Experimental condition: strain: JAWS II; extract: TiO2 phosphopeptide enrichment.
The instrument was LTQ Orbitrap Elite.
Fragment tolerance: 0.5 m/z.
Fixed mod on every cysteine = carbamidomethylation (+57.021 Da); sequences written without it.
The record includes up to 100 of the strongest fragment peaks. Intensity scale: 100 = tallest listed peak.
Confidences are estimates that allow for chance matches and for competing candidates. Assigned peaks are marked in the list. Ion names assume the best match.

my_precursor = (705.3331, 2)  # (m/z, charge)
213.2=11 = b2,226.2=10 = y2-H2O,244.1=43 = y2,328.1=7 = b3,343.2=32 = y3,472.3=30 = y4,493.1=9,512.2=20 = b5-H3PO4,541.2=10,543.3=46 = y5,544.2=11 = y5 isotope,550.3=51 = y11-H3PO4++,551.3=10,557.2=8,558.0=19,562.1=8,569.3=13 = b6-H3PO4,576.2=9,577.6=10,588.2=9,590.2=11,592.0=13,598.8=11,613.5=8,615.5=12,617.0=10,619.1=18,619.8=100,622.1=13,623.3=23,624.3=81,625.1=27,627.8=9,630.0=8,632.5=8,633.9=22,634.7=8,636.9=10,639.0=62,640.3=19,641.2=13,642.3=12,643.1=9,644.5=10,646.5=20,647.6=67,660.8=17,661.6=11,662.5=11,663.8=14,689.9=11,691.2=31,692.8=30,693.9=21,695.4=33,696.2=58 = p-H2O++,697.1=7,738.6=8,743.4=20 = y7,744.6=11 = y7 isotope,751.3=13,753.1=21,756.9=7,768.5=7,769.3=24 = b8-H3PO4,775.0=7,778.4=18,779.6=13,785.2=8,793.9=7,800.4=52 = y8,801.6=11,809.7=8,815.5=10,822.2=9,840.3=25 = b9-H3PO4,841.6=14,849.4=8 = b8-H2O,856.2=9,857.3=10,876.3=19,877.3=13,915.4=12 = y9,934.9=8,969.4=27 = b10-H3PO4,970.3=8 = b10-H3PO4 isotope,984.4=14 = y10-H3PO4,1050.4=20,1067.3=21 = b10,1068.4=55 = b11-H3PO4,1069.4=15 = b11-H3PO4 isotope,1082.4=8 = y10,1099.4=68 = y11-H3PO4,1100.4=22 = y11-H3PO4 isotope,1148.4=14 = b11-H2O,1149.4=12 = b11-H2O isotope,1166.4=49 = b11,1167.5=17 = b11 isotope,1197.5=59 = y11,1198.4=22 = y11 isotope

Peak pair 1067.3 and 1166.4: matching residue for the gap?
Gap of 99.1 observed, consistent with residue mass 99.1 for valine (V).

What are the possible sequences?
1. LVDS[Phospho]DGSLAEVPK (prob. 99%)

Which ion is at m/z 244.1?
That peak, m/z 244.1, is y2: the last 2 residues (PK), charge 1+.

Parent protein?
Metalloreductase STEAP3 (Steap3, Q8CI59), residues 14 to 26.